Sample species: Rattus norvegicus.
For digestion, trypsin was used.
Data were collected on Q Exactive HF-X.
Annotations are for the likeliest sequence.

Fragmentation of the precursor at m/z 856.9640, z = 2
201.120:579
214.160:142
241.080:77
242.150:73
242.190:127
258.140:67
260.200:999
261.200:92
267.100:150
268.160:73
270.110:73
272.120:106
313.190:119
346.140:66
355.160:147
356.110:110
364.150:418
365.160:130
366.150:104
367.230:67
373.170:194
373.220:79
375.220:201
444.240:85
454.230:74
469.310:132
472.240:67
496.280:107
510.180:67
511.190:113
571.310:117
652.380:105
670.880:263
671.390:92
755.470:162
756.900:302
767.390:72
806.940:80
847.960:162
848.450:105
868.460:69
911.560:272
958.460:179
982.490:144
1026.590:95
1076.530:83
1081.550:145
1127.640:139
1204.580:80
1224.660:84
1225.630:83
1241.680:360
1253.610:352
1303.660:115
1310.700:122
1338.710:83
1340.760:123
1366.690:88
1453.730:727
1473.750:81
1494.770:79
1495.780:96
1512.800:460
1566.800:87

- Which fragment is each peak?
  {"260.200": "y2", "1453.730": "b14", "201.120": "b2", "1512.800": "y14", "1241.680": "y11", "756.900": "y14²⁺", "911.560": "y8", "670.880": "y12²⁺", "375.220": "y3", "373.170": "b4", "958.460": "b9", "847.960": "precursor-H2O²⁺", "755.470": "y7", "355.160": "b4-H2O", "1127.640": "y10", "1340.760": "y12", "1310.700": "a13", "848.450": "precursor-NH3²⁺", "1495.780": "y14-NH3", "1026.590": "y9", "1566.800": "b15", "1224.660": "y11-NH3", "1338.710": "b13", "1225.630": "b12", "1494.770": "y14-H2O", "454.230": "b5-H2O", "258.140": "b3", "472.240": "b5"}

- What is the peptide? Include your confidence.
  #1 TVGDVNTDRPGLLDLK, 99%

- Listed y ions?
  y2, y3, y7, y8, y9, y10, y11, y12 and y14.

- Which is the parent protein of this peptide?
  Acyl-CoA-binding protein (Dbi, P11030), residues 36 to 51 (shared; other genes: 2).

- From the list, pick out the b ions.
  b2, b3, b4, b5, b9, b12, b13, b14 and b15.

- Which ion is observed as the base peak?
  You are looking at y2 at m/z 260.200, which corresponds to the last 2 residues (LK), charge 1+.